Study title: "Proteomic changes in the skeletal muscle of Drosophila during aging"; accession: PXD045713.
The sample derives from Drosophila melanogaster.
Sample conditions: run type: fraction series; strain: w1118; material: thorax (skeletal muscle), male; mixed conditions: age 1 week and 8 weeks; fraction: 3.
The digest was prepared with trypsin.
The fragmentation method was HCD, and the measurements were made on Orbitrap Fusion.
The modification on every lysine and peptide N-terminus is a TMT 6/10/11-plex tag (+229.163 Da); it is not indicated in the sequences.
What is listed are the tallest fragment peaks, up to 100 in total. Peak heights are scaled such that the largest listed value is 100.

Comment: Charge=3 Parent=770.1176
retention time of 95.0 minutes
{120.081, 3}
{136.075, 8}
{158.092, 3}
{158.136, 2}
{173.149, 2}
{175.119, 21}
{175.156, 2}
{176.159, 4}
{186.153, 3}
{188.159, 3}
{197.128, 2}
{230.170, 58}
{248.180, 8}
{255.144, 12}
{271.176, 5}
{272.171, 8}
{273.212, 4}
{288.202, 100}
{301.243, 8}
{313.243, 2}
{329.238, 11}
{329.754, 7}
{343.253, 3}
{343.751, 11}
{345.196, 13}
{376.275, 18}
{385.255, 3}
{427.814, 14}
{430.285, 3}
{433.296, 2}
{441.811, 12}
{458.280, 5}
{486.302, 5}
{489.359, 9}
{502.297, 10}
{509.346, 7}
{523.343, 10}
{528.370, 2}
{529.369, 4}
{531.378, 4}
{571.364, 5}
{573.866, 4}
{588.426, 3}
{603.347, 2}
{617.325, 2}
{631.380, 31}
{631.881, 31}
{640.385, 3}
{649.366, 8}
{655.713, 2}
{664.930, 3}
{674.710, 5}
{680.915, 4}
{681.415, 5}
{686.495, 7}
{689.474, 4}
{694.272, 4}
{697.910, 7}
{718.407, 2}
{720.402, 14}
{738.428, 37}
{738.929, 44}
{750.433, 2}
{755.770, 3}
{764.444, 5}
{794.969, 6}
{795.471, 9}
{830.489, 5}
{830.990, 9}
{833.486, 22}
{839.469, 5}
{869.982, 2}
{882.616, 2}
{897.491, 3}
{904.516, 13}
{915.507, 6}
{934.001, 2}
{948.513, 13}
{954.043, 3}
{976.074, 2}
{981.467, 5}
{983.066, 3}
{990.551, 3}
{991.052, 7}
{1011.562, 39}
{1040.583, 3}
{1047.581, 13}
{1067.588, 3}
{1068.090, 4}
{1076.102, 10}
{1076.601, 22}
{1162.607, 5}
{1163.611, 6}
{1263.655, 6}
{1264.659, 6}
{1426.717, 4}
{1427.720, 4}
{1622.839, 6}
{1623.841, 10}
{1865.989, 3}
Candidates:
* VKPVYTDVDIAYTLPR (confidence 0.99)
PTMs: only the fixed ones
Theoretical neutral mass: 2307.3244 Da
Share of listed intensity explained: 54%
Cleavages seen: 14 of 15
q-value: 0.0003
Taxon: Drosophila melanogaster
Observed mass: 2307.331 Da
Fragment matches: 136.075 immonium Y, 158.092 y1-NH3+, 175.119 y1+, 230.170 tag ion, 255.144 y2-NH3+, 272.171 y2+, 301.243 a1+, 329.238 b1+, 343.751 b2++, 385.255 y3+, 433.296 b4-NH3++, 441.811 b4++, 486.302 y4+, 523.343 b5++, 573.866 b6++, 631.380 b7++, 631.881 b7++ isotope, 649.366 y5+, 680.915 b8++, 681.415 b8++ isotope, 686.495 b2+, 720.402 y6+, 738.428 b9++, 738.929 b9++ isotope, 764.444 precursor-NH3+++, 794.969 b10++, 795.471 b10++ isotope, 830.489 b11++, 830.990 b11++ isotope, 833.486 y7+, 882.616 b4+, 948.513 y8+, 990.551 y15++, 1047.581 y9+, 1162.607 y10+, 1163.611 y10+ isotope, 1263.655 y11+, 1264.659 y11+ isotope, 1426.717 y12+, 1427.720 y12+ isotope, 1622.839 y14+, 1623.841 y14+ isotope